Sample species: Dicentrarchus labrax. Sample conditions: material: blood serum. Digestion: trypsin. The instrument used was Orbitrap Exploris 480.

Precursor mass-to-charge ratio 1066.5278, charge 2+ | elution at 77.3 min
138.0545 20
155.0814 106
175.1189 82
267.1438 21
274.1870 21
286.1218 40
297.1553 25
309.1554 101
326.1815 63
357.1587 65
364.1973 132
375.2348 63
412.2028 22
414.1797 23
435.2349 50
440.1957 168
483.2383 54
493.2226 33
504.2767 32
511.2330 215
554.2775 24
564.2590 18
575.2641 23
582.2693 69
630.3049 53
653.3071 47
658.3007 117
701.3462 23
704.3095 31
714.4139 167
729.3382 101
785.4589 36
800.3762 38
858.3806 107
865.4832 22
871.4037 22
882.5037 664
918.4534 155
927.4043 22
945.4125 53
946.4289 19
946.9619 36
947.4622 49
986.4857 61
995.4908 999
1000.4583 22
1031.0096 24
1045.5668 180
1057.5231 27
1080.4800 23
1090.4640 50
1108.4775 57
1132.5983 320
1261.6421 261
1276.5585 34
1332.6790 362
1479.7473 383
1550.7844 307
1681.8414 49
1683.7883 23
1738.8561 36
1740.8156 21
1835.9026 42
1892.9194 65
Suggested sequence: AAPGPGMAFAESYPAPIETVR (99%)
Modifications: none | Molecular formula: C96H146N24O29S | Precursor mass error: +0.1 ppm | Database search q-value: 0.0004 | Species: Dicentrarchus labrax | Cleavage: one end was not made by the enzyme | Stretches of unproven order: G6-M7, P14-A15, P16-I17
Interpreted peaks:
int(PG) 155.0814
y1 175.1189
y2 274.1870
int(PGM) 286.1218
b4 297.1553
int(PGPG) 309.1554
int(PGMA) 357.1587
y3 375.2348
int(PGPGM) 440.1957
y4 504.2767
int(PGPGMA) 511.2330
a7 554.2775
b7-H2O 564.2590
int(PGMAFA) 575.2641
b7 582.2693
b8 653.3071
y6 714.4139
b9 800.3762
y8-NH3 865.4832
y8 882.5037
y17^2+ 918.4534
y18^2+ 946.9619
y18^2+ iso1 947.4622
y19-H2O^2+ 986.4857
y19^2+ 995.4908
b11 1000.4583
y20^2+ 1031.0096
y9 1045.5668
precursor-H2O^2+ 1057.5231
y10 1132.5983
y11 1261.6421
y12 1332.6790
y13 1479.7473
y14 1550.7844
y16 1738.8561
y17 1835.9026
y18 1892.9194